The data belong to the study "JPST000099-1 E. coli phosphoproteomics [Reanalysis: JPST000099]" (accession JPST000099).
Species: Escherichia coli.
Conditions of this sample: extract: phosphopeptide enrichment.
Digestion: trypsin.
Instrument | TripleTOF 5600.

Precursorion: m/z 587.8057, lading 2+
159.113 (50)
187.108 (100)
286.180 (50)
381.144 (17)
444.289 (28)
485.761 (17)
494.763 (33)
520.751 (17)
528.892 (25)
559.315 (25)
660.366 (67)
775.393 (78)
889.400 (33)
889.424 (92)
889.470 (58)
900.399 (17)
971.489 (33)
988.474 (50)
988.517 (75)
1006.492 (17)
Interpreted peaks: 444.289 = y4, 559.315 = y5, 660.366 = y6, 775.393 = y7, 889.424 = y8, 988.517 = y9, 494.763 = y9++, 187.108 = b2, 286.180 = b3, 971.489 = y9-NH3, 159.113 = a2
Putative IDs:
1) SVVNDTDGIVR (near certain)
Protein match: Galactitol 1-phosphate 5-dehydrogenase (gatD, P0A9S4) | Measured neutral mass: 1173.597 Da